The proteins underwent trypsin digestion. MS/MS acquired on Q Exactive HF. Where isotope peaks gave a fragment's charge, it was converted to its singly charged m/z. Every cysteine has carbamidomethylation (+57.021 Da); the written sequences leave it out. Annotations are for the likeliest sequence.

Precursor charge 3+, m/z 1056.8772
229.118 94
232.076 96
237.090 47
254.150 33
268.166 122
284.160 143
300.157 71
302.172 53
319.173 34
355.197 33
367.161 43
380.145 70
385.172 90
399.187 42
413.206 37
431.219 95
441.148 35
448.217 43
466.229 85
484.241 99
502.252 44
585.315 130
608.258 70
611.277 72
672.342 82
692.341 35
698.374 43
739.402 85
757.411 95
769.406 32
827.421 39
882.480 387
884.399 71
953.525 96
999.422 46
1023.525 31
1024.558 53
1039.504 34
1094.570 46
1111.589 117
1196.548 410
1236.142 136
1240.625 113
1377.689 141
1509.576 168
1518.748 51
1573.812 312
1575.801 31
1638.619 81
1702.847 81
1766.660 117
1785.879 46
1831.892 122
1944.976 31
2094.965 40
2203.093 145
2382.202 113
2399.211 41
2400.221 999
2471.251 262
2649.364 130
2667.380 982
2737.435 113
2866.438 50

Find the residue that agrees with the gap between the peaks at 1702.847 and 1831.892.
Gap: 129.045 | Match: glutamate (E) | Residue mass: 129.043

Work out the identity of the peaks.
2400.221	y23
2667.380	y26
882.480	y8
1573.812	y15
2471.251	y24
284.160	b3-H2O
1377.689	y13
1236.142	y24^2+
2649.364	y26-H2O
585.315	y5
268.166	APV internal
1831.892	y17
1111.589	y11
2382.202	y23-H2O
1240.625	y12
484.241	b5-H2O
953.525	y9
431.219	b4
229.118	VE internal
672.342	y6
1702.847	y16
300.157	VEA internal
302.172	b3
1024.558	y10
2866.438	b29
1094.570	y11-NH3
502.252	b5
698.374	b7
413.206	b4-H2O
355.197	PVGT internal
254.150	PVG internal
769.406	b8
1944.976	y18
1023.525	y19^2+

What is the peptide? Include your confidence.
TTVEAPVAPVGTTIEEPVHESAAPLSPGQQR
Estimated confidence: near certain